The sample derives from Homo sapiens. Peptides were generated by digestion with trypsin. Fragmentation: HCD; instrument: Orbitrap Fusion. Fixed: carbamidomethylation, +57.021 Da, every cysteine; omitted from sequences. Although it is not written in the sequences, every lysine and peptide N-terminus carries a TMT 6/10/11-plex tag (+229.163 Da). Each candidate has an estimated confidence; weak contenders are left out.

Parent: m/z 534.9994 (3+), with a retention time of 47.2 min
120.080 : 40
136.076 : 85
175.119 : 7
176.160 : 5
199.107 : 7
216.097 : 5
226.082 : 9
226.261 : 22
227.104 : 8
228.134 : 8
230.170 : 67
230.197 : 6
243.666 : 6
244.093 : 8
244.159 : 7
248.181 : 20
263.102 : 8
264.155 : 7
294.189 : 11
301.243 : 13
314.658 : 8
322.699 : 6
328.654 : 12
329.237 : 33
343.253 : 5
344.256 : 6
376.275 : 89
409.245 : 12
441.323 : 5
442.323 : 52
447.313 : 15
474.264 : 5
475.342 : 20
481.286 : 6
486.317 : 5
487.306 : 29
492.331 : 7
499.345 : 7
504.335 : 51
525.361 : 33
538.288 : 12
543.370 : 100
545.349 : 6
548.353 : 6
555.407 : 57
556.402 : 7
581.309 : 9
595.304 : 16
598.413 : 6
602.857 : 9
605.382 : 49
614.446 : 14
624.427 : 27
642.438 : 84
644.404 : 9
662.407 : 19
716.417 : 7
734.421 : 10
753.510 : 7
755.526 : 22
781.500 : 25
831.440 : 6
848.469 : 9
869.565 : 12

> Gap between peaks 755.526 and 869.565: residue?
With a residue mass of 114.043, asparagine (N) matches the gap of 114.039.

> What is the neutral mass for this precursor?
The expression (m/z − 1.00728) × 3 evaluates to 1601.976 Da.

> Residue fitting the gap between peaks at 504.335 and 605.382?
That is a gap of 101.047, so it matches threonine (T) (residue mass 101.048).

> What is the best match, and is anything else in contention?
- VLTVINQ(+0.98)TQK, 98%

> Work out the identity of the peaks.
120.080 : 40 [none]
136.076 : 85 [none]
175.119 : 7 [none]
176.160 : 5 [none]
199.107 : 7 [none]
216.097 : 5 [int NQ(+0.98)-CO]
226.082 : 9 [none]
226.261 : 22 [none]
227.104 : 8 [none]
228.134 : 8 [int IN]
230.170 : 67 [tag ion]
230.197 : 6 [none]
243.666 : 6 [none]
244.093 : 8 [int NQ(+0.98)]
244.159 : 7 [y2-NH3 2+]
248.181 : 20 [none]
263.102 : 8 [none]
264.155 : 7 [none]
294.189 : 11 [y3-H2O 2+]
301.243 : 13 [a1]
314.658 : 8 [none]
322.699 : 6 [none]
328.654 : 12 [none]
329.237 : 33 [b1]
343.253 : 5 [none]
344.256 : 6 [none]
376.275 : 89 [y1]
409.245 : 12 [none]
441.323 : 5 [none]
442.323 : 52 [b2]
447.313 : 15 [none]
474.264 : 5 [none]
475.342 : 20 [none]
481.286 : 6 [none]
486.317 : 5 [none]
487.306 : 29 [y2-NH3]
492.331 : 7 [none]
499.345 : 7 [none]
504.335 : 51 [y2]
525.361 : 33 [b3-H2O]
538.288 : 12 [none]
543.370 : 100 [b3]
545.349 : 6 [none]
548.353 : 6 [none]
555.407 : 57 [none]
556.402 : 7 [none]
581.309 : 9 [none]
595.304 : 16 [none]
598.413 : 6 [none]
602.857 : 9 [none]
605.382 : 49 [y3]
614.446 : 14 [a4]
624.427 : 27 [b4-H2O]
642.438 : 84 [b4]
644.404 : 9 [none]
662.407 : 19 [none]
716.417 : 7 [y4-H2O]
734.421 : 10 [y4]
753.510 : 7 [none]
755.526 : 22 [b5]
781.500 : 25 [none]
831.440 : 6 [y5-NH3]
848.469 : 9 [y5]
869.565 : 12 [b6]

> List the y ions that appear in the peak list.
y1, y2, y3, y4 and y5.

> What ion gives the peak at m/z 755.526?
Assignment for m/z 755.526: b5, i.e. the first 5 residues (VLTVI), charge 1+.